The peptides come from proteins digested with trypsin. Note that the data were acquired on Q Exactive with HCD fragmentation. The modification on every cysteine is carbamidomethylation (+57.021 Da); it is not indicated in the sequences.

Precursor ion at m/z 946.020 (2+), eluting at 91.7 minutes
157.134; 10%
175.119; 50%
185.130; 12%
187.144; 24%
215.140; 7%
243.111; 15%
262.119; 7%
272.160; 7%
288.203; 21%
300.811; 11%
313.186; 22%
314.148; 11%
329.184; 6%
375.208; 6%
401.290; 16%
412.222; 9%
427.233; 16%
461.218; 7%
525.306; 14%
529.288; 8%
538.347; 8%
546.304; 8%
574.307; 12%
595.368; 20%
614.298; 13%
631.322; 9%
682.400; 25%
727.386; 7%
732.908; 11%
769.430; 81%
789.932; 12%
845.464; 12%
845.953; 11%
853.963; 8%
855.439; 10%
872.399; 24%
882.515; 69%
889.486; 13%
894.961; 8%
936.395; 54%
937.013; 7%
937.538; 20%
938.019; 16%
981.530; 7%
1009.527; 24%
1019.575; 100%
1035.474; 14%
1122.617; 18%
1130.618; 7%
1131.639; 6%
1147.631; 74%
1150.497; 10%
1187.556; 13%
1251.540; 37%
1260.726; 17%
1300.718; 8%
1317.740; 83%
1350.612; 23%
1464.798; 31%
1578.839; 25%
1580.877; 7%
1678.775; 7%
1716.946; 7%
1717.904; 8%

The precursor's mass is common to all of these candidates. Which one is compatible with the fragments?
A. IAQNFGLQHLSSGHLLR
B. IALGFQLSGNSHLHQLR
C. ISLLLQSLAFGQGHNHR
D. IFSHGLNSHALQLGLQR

Selected: A, IAQNFGLQHLSSGHLLR. Count the b and y ions that match: 26 for A, 6 for B, 4 for C and 4 for D.

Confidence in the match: 0.99
Fragment annotation: [(175.119, "y1"), (288.203, "y2"), (401.290, "y3"), (538.347, "y4"), (595.368, "y5"), (682.400, "y6"), (769.430, "y7"), (882.515, "y8"), (1019.575, "y9"), (1147.631, "y10"), (1260.726, "y11"), (1317.740, "y12"), (1464.798, "y13"), (732.908, "y13^2+"), (1578.839, "y14"), (789.932, "y14^2+"), (853.963, "y15^2+"), (889.486, "y16^2+"), (185.130, "b2"), (313.186, "b3"), (427.233, "b4"), (574.307, "b5"), (631.322, "b6"), (1009.527, "b9"), (1122.617, "b10"), (1716.946, "b16"), (1130.618, "y10-NH3"), (1300.718, "y12-NH3"), (614.298, "b6-NH3"), (727.386, "b7-NH3"), (855.439, "b8-NH3"), (157.134, "a2"), (546.304, "a5"), (981.530, "a9"), (937.013, "precursor-H2O^2+"), (243.111, "QN internal"), (262.119, "NF internal"), (314.148, "AQN internal"), (461.218, "AQNF internal")]